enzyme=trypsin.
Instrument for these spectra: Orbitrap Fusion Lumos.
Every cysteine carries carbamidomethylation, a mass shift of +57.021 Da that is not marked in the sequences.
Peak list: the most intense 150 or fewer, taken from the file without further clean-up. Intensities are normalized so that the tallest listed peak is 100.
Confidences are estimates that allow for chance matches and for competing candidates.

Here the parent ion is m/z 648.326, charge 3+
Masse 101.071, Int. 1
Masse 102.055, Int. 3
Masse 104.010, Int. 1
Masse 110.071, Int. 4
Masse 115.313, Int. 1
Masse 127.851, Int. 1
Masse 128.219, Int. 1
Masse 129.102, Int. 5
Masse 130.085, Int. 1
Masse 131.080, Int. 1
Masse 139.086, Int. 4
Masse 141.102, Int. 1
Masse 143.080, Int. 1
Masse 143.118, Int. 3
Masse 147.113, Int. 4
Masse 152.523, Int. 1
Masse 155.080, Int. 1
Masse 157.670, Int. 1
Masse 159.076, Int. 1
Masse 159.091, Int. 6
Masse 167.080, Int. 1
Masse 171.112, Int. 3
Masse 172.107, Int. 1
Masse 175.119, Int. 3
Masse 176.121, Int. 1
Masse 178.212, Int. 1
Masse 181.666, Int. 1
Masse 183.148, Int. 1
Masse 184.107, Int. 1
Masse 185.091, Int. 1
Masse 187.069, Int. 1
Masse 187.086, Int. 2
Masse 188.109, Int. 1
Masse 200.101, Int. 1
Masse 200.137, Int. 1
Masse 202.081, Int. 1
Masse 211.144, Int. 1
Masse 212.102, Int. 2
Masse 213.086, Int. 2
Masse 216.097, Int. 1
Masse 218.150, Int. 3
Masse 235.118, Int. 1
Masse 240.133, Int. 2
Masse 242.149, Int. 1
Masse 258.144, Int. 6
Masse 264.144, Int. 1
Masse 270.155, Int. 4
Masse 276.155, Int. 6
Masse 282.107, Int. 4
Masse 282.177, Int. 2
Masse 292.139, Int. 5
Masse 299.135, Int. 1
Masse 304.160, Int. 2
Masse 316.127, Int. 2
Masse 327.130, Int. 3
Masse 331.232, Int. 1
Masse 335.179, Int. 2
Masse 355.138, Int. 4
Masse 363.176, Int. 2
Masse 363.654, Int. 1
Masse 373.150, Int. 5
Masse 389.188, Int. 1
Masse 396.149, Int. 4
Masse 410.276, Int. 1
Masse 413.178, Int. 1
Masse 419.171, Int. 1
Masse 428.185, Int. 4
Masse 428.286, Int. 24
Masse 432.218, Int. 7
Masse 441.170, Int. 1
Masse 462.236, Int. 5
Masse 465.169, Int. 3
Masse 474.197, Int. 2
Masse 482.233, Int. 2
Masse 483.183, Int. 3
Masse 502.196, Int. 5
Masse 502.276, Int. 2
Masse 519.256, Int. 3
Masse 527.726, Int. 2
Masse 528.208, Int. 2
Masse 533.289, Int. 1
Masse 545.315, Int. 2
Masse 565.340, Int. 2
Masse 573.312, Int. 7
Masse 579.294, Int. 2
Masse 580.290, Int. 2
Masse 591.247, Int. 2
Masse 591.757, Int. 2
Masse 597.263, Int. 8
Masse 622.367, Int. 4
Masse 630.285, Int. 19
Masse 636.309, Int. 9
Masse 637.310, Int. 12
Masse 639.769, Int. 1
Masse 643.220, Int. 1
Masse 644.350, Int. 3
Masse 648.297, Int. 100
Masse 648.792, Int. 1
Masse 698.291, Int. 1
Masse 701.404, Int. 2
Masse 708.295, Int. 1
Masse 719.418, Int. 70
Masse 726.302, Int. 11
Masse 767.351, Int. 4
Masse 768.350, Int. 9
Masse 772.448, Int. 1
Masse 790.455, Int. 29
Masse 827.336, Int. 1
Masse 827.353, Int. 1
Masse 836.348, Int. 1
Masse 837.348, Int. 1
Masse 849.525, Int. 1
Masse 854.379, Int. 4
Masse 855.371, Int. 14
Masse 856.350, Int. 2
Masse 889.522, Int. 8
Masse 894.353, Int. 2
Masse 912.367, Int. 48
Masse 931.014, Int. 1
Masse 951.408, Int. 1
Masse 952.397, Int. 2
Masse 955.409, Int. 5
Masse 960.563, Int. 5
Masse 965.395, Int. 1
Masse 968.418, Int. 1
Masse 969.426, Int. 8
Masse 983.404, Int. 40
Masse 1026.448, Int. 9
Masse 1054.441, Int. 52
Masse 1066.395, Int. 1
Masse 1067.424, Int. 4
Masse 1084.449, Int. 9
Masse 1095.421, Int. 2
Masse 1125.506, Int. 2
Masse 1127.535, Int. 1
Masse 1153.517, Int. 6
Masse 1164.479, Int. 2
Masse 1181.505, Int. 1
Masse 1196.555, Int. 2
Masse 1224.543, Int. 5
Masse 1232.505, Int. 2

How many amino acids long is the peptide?
Residue count: 19.

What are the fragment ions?
147.113 (y1 +K) | 218.150 (y2 +A) | 331.232 (y3 +L) | 428.286 (y4 +P) | 565.340 (y5 +H) | 622.367 (y6 +G) | 719.418 (y7 +P) | 790.455 (y8 +A) | 889.522 (y9 +V) | 960.563 (y10 +A) | 270.155 (b2 +[+42.0106]-AR) | 184.107 (b3 2+ +P) | 482.233 (b4 +D) | 597.263 (b5 +D) | 299.135 (b5 2+) | 726.302 (b6 +E) | 363.654 (b6 2+) | 912.367 (b8 +EG) | 983.404 (b9 +A) | 1054.441 (b10 +A) | 527.726 (b10 2+) | 1153.517 (b11 +V) | 1224.543 (b12 +A) | 129.102 (y1-H2O) | 130.085 (y1-NH3) | 200.137 (y2-H2O) | 410.276 (y4-H2O) | 708.295 (b6-H2O) | 355.138 (b6-NH3 2+) | 419.171 (b7-H2O 2+) | 894.353 (b8-H2O) | 965.395 (b9-H2O) | 955.409 (a9) | 1026.448 (a10) | 1196.555 (a12) | 143.080 (internal AA) | 143.118 (internal AV-CO) | 155.080 (internal PG) | 159.076 (internal EG-CO) | 171.112 (internal AV) | 183.148 (internal PL-CO) | 185.091 (internal PD-CO) | 187.069 (internal EG) | 200.101 (internal GAA) | 211.144 (internal PL) | 213.086 (internal PD) | 235.118 (internal HP) | 242.149 (internal AAV) | 292.139 (internal PGH) | 363.176 (internal APGH) | 502.276 (internal PGHPL) | 573.312 (internal PGHPLA) | 643.220 (internal PDDEEG) | 102.055 (imm. E) | 110.071 (imm. H)

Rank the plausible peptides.
- [+42.0106]-ARPDDEEGAAVAPGHPLAK | 99%